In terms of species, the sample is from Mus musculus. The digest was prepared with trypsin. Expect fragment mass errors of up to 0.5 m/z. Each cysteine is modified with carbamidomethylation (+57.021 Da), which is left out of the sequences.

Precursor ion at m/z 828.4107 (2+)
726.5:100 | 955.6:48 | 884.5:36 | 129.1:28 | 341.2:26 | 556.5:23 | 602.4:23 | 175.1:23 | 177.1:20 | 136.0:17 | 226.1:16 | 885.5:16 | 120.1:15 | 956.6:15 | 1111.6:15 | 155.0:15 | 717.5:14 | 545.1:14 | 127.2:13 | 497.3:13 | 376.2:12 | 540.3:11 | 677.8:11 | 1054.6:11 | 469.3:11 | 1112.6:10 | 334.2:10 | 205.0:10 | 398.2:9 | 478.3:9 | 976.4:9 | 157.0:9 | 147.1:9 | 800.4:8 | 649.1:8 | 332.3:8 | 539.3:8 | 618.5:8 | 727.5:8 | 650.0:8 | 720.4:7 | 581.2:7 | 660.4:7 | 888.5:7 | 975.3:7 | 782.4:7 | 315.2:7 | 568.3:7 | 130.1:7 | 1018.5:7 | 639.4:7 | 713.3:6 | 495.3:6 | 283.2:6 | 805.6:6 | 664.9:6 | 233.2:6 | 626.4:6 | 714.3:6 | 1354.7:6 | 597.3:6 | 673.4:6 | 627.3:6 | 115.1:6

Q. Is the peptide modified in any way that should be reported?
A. No.

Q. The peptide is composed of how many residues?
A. The peptide has 18 residues.

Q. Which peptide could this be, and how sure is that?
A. GFPGADGVAGPKGPSGER
Estimated probability: 0.99

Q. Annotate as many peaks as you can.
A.
ion	m/z
imm(F)	120.1
y1-18	157.0
y1	175.1
a2	177.1
b2	205.0
b4-18	341.2
y10-18^2+	469.3
y10^2+	478.3
b6 or y5	545.1
y12^2+ or b13^2+	556.5
y6 or b7	602.4
a8	673.4
y15^2+	677.8
y7-17	713.3
y16-18^2+	717.5
y16^2+	726.5
y17^2+	800.4
y9	884.5
y9 iso1	885.5
y10	955.6
y10 iso1	956.6
y11 or b12	1054.6
y12 or b13	1111.6
y15	1354.7

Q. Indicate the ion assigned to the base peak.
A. For m/z 726.5, the assignment is y16^2+: the last 16 residues (PGADGVAGPKGPSGER), charge 2+.